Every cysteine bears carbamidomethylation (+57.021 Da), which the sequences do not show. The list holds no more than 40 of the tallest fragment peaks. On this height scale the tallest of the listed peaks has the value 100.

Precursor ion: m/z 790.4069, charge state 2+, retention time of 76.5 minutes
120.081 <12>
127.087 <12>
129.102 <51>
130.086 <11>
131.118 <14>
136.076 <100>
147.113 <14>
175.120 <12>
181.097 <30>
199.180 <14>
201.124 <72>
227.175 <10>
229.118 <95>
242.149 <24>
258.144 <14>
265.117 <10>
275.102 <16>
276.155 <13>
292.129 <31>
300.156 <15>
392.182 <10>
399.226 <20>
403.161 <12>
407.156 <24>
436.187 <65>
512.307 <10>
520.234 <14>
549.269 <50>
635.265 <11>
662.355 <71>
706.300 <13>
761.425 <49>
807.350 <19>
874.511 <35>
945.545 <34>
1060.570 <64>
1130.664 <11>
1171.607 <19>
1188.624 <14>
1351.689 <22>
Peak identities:
136.08 imm. Y
229.12 b2
201.12 a2
662.36 y5
436.19 y3
1060.57 y9
129.10 y1-18
549.27 y4
761.43 y6
874.51 y7
945.55 y8
292.13 int. YQ
407.16 int. YQD
1351.69 y11
399.23 int. DALV
1171.61 y10-17
300.16 int. DAL
520.23 b4
1188.62 y10
199.18 int. LL-28
147.11 y1
258.14 y2-18
706.30 b6
276.16 y2
130.09 y1-17
635.27 b5
392.18 b3
227.18 int. LL
Assignment: VEYQDALVLLCEK - 99%
Calculated mass: 1578.7963 Da | Error: +1.8 ppm | Intensity explained: 84% | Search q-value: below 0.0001 | Protein's organism: Dreissena polymorpha | Neutral mass: 1578.799 Da | Order not shown by the fragments: V1-E2

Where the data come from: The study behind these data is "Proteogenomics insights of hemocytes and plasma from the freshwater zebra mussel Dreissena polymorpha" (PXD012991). organism=Dreissena polymorpha. The digestion used trypsin. The data come from Q Exactive.